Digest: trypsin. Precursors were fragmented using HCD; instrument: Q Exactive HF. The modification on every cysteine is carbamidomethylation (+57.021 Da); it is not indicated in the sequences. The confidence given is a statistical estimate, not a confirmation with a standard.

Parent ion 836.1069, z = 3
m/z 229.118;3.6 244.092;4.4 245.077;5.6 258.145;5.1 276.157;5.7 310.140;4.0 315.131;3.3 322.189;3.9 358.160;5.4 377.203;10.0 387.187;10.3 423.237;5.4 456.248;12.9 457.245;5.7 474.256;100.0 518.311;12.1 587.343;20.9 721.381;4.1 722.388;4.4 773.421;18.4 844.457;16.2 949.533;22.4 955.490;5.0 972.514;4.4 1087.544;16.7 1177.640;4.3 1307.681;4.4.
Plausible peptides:
#1 AIHTLWNILDELDQAWLPTEK [99%]
PTMs: none | Formula: C116H176N28O34 | Monoisotopic mass: 2505.2904 Da | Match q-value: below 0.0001 | Observed mass: 2505.299 Da | Order not shown by the fragments: A1-H3, L5-W6, N7-I8, L9-D10, E11-L12, E20-K21
Labelled peaks:
276.16: y2
377.20: y3
474.26: y4
587.34: y5
773.42: y6
844.46: y7
972.51: y8
1087.54: y9
322.19: b3
423.24: b4
722.39: b6
949.53: b8
1177.64: b10
258.15: y2-18
456.25: y4-18
229.12: y4-17(2+)
955.49: y8-17
518.31: b5-18
244.09: int(DQ)
245.08: int(DE)
315.13: int(DQA)
358.16: int(LDE)